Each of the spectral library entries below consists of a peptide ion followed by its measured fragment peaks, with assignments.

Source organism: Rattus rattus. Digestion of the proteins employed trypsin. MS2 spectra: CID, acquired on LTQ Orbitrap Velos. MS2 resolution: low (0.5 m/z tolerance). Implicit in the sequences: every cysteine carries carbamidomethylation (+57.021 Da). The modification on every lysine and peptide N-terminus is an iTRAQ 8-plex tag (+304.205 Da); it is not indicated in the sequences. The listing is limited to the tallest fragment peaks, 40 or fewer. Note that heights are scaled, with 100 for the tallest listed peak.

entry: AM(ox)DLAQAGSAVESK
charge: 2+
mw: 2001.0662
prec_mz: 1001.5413
mz: [969.8, 970.6, 1697.8, 1698.8, 1052.6, 950.6, 574.3, 538.3, 1364.7, 638.3, 1633.8, 1634.8, 1251.7, 957.6, 886.5, 1233.1, 822.5, 1365.8, 1335.7, 758.5, 1699.8, 961.2, 1021.5, 376.3, 667.4, 1180.7, 1464.7, 751.5, 451.3, 1147.5, 951.6, 1719.8, 1783.8, 1252.7, 687.4, 1163.6, 1082.2, 1053.6, 960.4, 1400.8]
y: [100, 15, 14, 11, 11, 11, 10, 10, 10, 10, 10, 9, 8, 7, 7, 7, 7, 6, 6, 6, 6, 6, 6, 6, 5, 5, 5, 5, 5, 5, 5, 5, 5, 5, 4, 4, 4, 4, 4, 3]
annotation: [null, null, null, null, "y8", "b6", null, "y2", "y11", "b3", null, null, "y10", null, null, null, "b5", "y11 13C", "b11", null, null, null, "b7", "b1", "y3", "y9", "b12", "b4", "y1", "b9-H2O", "b6 13C", null, null, "y10 13C", null, "y9-NH3", null, "y8 13C", null, null]
Conf.: 99%

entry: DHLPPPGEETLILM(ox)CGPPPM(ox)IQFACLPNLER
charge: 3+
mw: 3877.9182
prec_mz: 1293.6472
mz: [628.3, 670.4, 1627.4, 1626.6, 1605.9, 901.4, 972.6, 900.3, 1247.6, 1799.8, 1119.6, 1490.8, 1603.9, 1702.7, 629.4, 1604.8, 1120.5, 1798.9, 1248.6, 1381.0, 1716.9, 1701.6, 1606.7, 680.4, 671.5, 973.6, 557.3, 1717.9, 1570.7, 741.5, 902.6, 1800.8, 1489.9, 1854.1, 819.7, 1789.7, 1864.0, 1853.3, 737.2, 1491.8]
y: [100, 74, 72, 62, 59, 56, 49, 49, 47, 45, 42, 37, 37, 37, 36, 35, 32, 31, 29, 27, 27, 26, 26, 25, 24, 24, 24, 24, 23, 23, 23, 22, 21, 21, 20, 19, 19, 19, 17, 17]
annotation: ["y5", "b3", null, "b26^2", null, "y7", "y8", "y15^2", "y10", null, "y9", "b11", "b12", null, "y5 13C", "y13", "y9 13C", "y15", "y10 13C", "b22^2", "b13", "y14", null, null, "b3 13C", "y8 13C", "b2", "b13 13C", null, "y6", "y7 13C", null, "b24^2", null, null, null, "b14", "b30^2", null, "b11 13C"]
Conf.: 99%